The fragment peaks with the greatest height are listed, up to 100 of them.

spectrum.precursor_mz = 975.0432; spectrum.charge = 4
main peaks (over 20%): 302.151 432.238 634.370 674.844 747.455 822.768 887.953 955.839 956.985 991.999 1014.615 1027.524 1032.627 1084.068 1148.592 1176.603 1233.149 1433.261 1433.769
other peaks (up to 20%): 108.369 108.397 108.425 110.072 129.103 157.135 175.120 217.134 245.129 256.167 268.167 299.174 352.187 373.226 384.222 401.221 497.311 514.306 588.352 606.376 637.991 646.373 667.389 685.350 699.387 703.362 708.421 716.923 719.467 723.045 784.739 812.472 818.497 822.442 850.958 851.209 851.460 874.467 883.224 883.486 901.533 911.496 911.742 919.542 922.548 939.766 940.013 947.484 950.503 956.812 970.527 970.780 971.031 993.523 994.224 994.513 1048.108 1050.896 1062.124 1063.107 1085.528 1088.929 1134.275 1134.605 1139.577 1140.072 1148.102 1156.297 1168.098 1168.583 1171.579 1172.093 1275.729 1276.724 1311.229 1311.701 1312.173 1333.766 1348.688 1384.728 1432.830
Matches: {"AALLGAHIATIPFGVLGQLAAHPLTDAGLAAFDRDWAR": "highly likely"}
Molecular formula: C179H278N50O48; Share of listed intensity explained: 74%; Bond coverage: 22 of 37; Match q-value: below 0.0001; Species: Nitratidesulfovibrio vulgaris; Precursor neutral mass: 3896.144 Da; Order not fixed by the main ion series: A1-L3, L4-A6, P23-D26, A27-D33, R34-D35, W36-A37
Interpreted peaks: y16(2+) at 887.953, y19(2+) at 1027.524, y22(2+) at 1176.603, y27(3+) at 955.839, b11 at 1032.627, y27(2+) 13C at 1433.769, b11-H2O at 1014.615, y18(2+) at 991.999, y20(2+) at 1084.068, b8 at 747.455, b7 at 634.370, y27(2+) at 1433.261, y23(2+) at 1233.149, y3 at 432.238, y12(2+) at 674.844, internal-PFG at 302.151, b9 at 818.497, y32(3+) 13C at 1134.605, internal-PFGV at 401.221, precursor-NH3(4+) 13C at 971.031, y28(3+) at 993.523, precursor-NH3(4+) at 970.780, b10 at 919.542, y5(2+) at 352.187, b14(2+) at 667.389, Imm-H at 110.072, y22(3+) at 784.739, b22(2+) at 1062.124, y21(2+) at 1148.102, y23(3+) at 822.442, b15 at 1432.830, b3 at 256.167, y30(3+) at 1050.896, internal-PFGVL at 514.306, y17(3+) at 637.991, a7 at 606.376, b15(2+) at 716.923, b19(2+) at 922.548, y19(3+) at 685.350, b10-H2O at 901.533, b14 at 1333.766, internal-LGQ at 299.174, y21-NH3(2+) 13C at 1140.072, y1 at 175.120, b6 at 497.311, y5 at 703.362, y22-NH3(2+) at 1168.098, y12 at 1348.688, precursor-H2O(4+) at 970.527, y20(3+) at 723.045, y25(3+) at 874.467, y17-H2O(2+) at 947.484, y32(3+) at 1134.275, y21-NH3(2+) at 1139.577, internal-PF-CO at 217.134, internal-PF at 245.129, b22(3+) at 708.421, y26(2+) at 1384.728

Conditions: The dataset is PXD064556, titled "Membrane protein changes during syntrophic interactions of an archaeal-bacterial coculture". Species in the dataset: Nitratidesulfovibrio vulgaris str. Hildenborough and Methanococcus maripaludis S2. Sample details: material: whole cells; medium: CCMA medium, anaerobic, 37 °C; time: stationary phase. Protease used: trypsin. Fragmentation by HCD; spectra measured on Orbitrap Exploris 480.